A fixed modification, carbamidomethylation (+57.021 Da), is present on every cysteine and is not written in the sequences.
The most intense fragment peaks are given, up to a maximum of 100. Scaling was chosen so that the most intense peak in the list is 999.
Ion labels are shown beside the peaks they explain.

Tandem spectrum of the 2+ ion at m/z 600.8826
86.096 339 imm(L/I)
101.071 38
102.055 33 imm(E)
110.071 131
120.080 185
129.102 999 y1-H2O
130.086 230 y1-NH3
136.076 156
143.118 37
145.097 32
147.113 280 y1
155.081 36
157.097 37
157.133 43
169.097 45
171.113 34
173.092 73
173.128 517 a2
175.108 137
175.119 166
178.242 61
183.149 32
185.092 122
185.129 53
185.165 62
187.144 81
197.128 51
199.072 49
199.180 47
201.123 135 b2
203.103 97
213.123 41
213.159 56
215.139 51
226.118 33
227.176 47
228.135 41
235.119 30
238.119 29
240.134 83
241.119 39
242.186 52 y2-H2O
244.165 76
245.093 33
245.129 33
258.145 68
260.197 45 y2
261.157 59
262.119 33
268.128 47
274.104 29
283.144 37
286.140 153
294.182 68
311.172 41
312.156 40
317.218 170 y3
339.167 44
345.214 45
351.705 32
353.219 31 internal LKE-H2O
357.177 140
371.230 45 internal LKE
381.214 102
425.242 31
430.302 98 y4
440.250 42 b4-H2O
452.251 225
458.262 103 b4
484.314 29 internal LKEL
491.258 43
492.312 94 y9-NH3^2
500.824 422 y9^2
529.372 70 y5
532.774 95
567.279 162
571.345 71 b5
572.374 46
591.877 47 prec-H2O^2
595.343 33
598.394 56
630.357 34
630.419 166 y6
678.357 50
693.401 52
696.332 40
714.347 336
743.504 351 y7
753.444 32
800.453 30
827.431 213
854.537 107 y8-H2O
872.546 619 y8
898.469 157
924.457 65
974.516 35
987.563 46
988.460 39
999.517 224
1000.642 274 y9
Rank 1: SLKELTVLGLK (confidence 99%)
Formula: C55H101N13O16; Error: +1.4 ppm; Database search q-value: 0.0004; Precursor neutral mass: 1199.751 Da; Stretches of unproven order: S1-L2
Probable second peptide in the scan: TTTAIFDASFK [z=2] - b2 203.103, y2 294.182, y3 381.214, y4 452.251, y5 567.279, y6 714.347, y7 827.431, y8 898.469, y9 999.517

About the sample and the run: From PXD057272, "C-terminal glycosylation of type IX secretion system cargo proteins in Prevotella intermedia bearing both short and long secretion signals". Source species: Prevotella intermedia ATCC 25611 = DSM 20706. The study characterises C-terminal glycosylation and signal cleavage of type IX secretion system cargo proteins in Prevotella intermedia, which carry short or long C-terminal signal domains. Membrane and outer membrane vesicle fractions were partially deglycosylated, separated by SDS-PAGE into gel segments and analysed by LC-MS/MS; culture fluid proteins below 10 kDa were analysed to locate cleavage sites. The sample: strain: ATCC 25611; medium: brain-heart infusion and tryptic soy broth with hemin, vitamin K and cysteine; time: 24 h growth. Enzyme used for proteolysis: trypsin. Recorded on Orbitrap Fusion Lumos.